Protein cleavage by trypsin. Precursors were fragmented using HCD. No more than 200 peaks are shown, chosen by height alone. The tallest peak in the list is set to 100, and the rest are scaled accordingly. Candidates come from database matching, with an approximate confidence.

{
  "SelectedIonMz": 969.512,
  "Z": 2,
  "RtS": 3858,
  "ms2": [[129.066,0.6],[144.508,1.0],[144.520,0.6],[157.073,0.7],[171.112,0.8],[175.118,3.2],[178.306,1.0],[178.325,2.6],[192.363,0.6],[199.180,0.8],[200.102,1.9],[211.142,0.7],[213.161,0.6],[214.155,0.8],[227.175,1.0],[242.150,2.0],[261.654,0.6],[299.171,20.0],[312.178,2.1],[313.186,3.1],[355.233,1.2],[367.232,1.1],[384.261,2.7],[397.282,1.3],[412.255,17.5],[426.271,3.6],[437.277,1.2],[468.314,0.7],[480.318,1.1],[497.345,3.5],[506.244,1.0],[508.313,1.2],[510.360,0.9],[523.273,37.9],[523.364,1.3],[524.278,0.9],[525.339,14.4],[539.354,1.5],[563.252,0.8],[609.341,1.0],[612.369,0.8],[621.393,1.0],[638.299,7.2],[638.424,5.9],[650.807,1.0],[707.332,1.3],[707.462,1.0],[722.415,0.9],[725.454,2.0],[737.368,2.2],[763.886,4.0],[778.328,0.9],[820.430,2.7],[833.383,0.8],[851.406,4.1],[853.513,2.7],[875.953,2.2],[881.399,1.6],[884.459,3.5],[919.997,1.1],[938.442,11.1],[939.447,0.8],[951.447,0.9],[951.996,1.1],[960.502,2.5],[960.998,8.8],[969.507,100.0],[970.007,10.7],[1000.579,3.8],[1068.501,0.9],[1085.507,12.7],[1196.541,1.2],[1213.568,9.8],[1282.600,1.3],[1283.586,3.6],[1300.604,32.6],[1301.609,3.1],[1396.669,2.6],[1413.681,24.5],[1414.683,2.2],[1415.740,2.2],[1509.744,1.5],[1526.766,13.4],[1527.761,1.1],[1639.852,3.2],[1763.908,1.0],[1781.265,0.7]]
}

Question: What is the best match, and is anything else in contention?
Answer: VAQIIISQFSNVDPNHR
Conf.: 0.99

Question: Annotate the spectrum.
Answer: parent(2+) at 969.51; y4 at 523.27; y11 at 1300.60; y12 at 1413.68; b3 at 299.17; b4 at 412.26; b5 at 525.34; y13 at 1526.77; y9 at 1085.51; y8 at 938.44; parent(2+) iso1 at 970.01; y10 at 1213.57; parent-NH3(2+) at 961.00; y5 at 638.30; b6 at 638.42; y7 at 851.41; y13(2+) at 763.89; b9 at 1000.58; internal AQII at 426.27; y11-NH3 at 1283.59; a5 at 497.35; y15(2+) at 884.46; y1 at 175.12; y14 at 1639.85; y11 iso1 at 1301.61; internal AQI at 313.19; a4 at 384.26; y14(2+) at 820.43; b8 at 853.51; y12-NH3 at 1396.67; parent-H2O(2+) at 960.50; y6 at 737.37; y15-NH3(2+) at 875.95; b13 at 1415.74; y12 iso1 at 1414.68; y2 at 312.18; internal QI at 242.15; b7 at 725.45; internal AQ at 200.10; y13-NH3 at 1509.74; y11-H2O at 1282.60; y10-NH3 at 1196.54; internal QII at 355.23; b5-NH3 at 508.31; y13 iso1 at 1527.76; b6-NH3 at 621.39; y11(2+) at 650.81; y4-NH3 at 506.24; internal II at 227.18; b16 at 1763.91; y4 iso1 at 524.28; internal II-CO at 199.18; internal QI-CO at 214.16; y8 iso1 at 939.45; b2 at 171.11; internal QIII at 468.31

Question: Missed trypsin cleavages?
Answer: Zero missed sites.

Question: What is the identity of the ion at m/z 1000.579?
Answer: At m/z 1000.579 the ion is b9, which denotes the first 9 residues (VAQIIISQF), charge 1+.

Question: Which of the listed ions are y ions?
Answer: y1, y2, y4, y5, y6, y7, y8, y9, y10, y11, y12, y13, y14 and y15.